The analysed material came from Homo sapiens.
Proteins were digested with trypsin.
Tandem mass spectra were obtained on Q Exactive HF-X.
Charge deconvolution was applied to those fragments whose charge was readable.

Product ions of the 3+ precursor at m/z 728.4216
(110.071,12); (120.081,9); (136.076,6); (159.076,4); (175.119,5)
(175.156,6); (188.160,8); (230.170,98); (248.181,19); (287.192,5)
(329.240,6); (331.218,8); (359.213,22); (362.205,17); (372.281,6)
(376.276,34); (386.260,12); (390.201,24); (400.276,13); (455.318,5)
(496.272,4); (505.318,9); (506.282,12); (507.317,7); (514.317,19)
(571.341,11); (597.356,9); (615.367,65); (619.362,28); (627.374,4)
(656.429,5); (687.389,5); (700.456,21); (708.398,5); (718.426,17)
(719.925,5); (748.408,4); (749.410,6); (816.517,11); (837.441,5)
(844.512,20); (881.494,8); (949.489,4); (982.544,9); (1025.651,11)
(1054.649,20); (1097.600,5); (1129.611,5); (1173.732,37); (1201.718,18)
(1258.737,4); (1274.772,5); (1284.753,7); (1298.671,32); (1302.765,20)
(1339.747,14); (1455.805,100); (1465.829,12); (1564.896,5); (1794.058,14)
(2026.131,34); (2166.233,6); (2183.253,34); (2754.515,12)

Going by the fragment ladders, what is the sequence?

For the precursor at m/z 728.4216 in charge state 3+, the neutral mass is 2182.243 Da.

y series (read from the C-terminus; start 19.018, water plus a proton):
y1 376.276: +357.258 = K(+229.16)
y2 505.318: +129.042 = E
y3 619.362: +114.044 = N
y4 718.426: +99.064 = V
y5 881.494: +163.068 = Y
y6 982.544: +101.050 = T
y7 1129.611: +147.067 = F
y9 1339.747: +210.136 = a mass that would fit L/I + P
y11 1794.058: +454.311 = a mass that would fit K(+229.16) + P
Final y -> MH+: 389.19 = C(+57.02) with the terminal +229.16

b ladder, read from the N-terminal end, beginning with a proton (1.007):
b1 390.201: +389.194 = C(+57.02) with the terminal +229.16
b3 844.512: +454.311 = a mass that would fit K(+229.16) + P
b5 1054.649: +210.137 = a mass that would fit L/I + P
b6 1201.718: +147.069 = F
b7 1302.765: +101.047 = T
b8 1465.829: +163.064 = Y
b9 1564.896: +99.067 = V
MH+ less water exceeds the last b ion by 600.34, corresponding to an unassigned stretch

Result: [+229.1629]-C[+57.0215]<gap 454.311><gap 210.137>FTYVNEK[+229.1629], incomplete where a mass is shown.

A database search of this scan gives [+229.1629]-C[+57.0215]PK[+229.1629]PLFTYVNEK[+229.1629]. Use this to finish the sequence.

Gap 454.311 -> PK[+229.1629] (454.311)
Gap 210.137 -> PL (210.137)
The whole peptide comes to 2182.243 Da, against 2182.243 measured.

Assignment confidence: 0.99
Matched peaks:
120.08	immonium F
136.08	immonium Y
230.17	whole tag
362.21	a1
376.28	y1
390.20	b1
505.32	y2
619.36	y3
718.43	y4
816.52	a3
844.51	b3
881.49	y5
982.54	y6
1054.65	b5
1129.61	y7
1201.72	b6
1274.77	a7
1284.75	b7-H2O
1302.77	b7
1339.75	y9
1465.83	b8
1564.90	b9
1794.06	y11
2183.25	precursor